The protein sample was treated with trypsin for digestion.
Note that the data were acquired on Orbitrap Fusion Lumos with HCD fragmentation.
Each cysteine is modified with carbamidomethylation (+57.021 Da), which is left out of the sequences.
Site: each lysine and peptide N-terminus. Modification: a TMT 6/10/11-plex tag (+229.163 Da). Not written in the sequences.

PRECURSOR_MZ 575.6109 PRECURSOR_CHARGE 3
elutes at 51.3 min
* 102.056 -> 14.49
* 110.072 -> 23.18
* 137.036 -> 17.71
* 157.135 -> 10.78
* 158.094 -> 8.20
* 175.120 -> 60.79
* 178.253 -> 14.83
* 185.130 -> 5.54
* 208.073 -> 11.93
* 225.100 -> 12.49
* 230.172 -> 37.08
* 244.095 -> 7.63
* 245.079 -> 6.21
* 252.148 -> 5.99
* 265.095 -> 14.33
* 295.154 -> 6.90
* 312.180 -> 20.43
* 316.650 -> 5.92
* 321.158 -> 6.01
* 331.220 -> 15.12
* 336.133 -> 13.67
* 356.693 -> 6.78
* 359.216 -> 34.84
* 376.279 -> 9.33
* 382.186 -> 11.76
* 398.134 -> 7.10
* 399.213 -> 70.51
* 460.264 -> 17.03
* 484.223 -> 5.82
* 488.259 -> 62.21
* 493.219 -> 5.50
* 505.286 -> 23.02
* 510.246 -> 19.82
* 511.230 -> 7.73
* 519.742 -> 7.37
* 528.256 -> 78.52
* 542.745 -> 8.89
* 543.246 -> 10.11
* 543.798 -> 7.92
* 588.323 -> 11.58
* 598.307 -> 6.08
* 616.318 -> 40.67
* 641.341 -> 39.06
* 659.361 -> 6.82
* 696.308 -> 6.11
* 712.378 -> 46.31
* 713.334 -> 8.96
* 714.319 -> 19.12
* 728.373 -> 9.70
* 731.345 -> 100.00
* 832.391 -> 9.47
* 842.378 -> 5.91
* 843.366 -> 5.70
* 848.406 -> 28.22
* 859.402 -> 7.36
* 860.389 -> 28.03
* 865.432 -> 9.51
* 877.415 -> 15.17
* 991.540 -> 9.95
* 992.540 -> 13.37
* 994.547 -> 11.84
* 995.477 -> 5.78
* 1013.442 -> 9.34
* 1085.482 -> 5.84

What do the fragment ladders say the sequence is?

The precursor ion (m/z 575.6109, charge 3+) has a neutral mass of 1723.811 Da.

y ladder from the C-terminus, baseline water + proton = 19.018:
y1 175.120: +156.102 = R
y2 312.180: +137.060 = H
y3 399.213: +87.033 = S
y4 528.256: +129.043 = E
y5 641.341: +113.085 = L/I
y6 712.378: +71.037 = A
y7 865.432: +153.054 = H(+15.99)
Delta mass, final y ion to intact peptide (MH+): 859.39 = residues not identified by this step

b series, read from the N-terminus, starting from a proton (1.007):
b1 359.216: +358.209 = E with the terminal +229.16
b2 488.259: +129.043 = E
b3 616.318: +128.059 = Q
b4 731.345: +115.027 = D
b5 860.389: +129.044 = E
b6 1013.442: +153.053 = H(+15.99)

The peptide EEQDEH[Oxidation]ALESHR is the match, with a theoretical mass of 1723.796 Da. The masses do not tell L from I, so that choice is not read from the ladders.

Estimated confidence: 0.90
Annotation: 731.345 is b4, 528.256 is y4, 399.213 is y3, 488.259 is b2, 175.120 is y1, 712.378 is y6, 616.318 is b3, 641.341 is y5, 230.172 is whole tag, 359.216 is b1, 848.406 is y7-NH3, 860.389 is b5, 110.072 is immonium H, 312.180 is y2, 510.246 is y4-H2O, 714.319 is b4-NH3, 460.264 is a2, 331.220 is a1, 102.056 is immonium E, 225.100 is int(H[Oxidation]A), 382.186 is y3-NH3, 588.323 is a3, 157.135 is int(AL-CO), 543.246 is b7^2+i, 865.432 is y7, 832.391 is a5, 1013.442 is b6, 713.334 is b4-H2O, 542.745 is b7^2, 158.094 is y1-NH3, 511.230 is y4-NH3, 244.095 is int(QD), 398.134 is int(DEH[Oxidation]), 295.154 is y2-NH3, 356.693 is y6^2, 245.079 is int(DE), 598.307 is b3-H2O, 842.378 is b5-H2O, 843.366 is b5-NH3, 185.130 is int(AL)